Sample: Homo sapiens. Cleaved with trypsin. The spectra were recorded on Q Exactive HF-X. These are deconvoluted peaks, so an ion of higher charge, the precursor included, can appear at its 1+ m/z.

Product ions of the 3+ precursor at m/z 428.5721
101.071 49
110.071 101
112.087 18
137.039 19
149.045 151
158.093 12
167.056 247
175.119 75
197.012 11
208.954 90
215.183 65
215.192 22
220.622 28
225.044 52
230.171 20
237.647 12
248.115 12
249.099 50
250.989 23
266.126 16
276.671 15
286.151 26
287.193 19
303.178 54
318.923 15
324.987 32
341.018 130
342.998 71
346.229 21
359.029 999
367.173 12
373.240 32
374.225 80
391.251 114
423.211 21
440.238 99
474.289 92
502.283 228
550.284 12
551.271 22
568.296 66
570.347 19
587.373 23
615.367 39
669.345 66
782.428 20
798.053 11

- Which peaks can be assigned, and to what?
  y1 +R 175.12 | y2 +Q 303.18 | y3 +H 440.24 | y3++ 220.62 | y4 +Q 568.30 | y5 +T 669.35 | y6 +L 782.43 | b1 +[TMT6plex]-G 287.19 | b2 +S 374.23 | b3 +Q 502.28 | b4 +L 615.37 | y1-NH3 158.09 | y2-NH3 286.15 | y3-NH3 423.21 | y4-H2O 550.28 | y4-NH3 551.27 | a2 346.23 | a3 474.29 | a4 587.37 | internal-TQH 367.17 | imm. Q 101.07 | imm. H 110.07 | imm. R-NH3 112.09 | whole tag 230.17

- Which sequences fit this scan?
    [TMT6plex]-GSQLTQHQR (0.99)

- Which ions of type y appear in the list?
  y1, y2, y3, y4, y5 and y6.